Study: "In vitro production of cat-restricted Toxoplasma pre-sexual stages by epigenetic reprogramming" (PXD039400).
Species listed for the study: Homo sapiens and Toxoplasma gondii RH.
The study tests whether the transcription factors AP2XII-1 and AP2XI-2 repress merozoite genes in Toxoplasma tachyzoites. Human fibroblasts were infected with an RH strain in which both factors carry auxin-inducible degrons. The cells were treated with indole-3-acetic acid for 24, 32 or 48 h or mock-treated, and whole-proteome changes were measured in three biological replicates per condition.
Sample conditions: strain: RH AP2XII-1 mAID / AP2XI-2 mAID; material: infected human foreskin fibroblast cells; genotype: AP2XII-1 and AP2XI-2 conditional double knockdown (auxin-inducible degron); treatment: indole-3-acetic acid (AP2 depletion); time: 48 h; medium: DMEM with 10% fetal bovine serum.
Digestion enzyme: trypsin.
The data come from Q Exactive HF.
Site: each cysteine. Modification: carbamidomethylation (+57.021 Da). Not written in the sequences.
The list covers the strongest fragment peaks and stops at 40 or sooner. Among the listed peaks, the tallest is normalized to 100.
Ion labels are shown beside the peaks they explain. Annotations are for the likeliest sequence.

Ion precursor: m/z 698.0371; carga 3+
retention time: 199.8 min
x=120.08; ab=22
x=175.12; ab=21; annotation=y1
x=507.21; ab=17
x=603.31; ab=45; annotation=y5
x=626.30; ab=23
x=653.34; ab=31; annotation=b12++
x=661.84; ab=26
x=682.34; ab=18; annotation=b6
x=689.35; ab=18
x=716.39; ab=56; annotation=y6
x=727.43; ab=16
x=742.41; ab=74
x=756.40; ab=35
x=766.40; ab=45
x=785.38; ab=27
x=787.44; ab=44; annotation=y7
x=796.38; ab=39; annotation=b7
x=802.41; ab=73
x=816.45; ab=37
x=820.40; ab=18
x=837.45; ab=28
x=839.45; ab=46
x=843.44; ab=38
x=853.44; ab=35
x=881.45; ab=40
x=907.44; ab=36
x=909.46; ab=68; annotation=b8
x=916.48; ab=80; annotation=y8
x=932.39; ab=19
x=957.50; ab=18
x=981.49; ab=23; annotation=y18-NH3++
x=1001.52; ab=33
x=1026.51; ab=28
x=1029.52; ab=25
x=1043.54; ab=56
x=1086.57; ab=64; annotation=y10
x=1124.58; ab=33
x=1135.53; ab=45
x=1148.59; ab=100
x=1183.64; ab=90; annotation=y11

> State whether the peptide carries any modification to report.
Yes, it carries oxidation on M5.

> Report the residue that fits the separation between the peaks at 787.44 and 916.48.
Peak-to-peak difference 129.04; matches glutamate (E), residue mass 129.04.

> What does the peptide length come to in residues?
A total of 19 residues.

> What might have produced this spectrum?
1) IGLNM[+15.9949]HNIPGLEAIELADR | 99%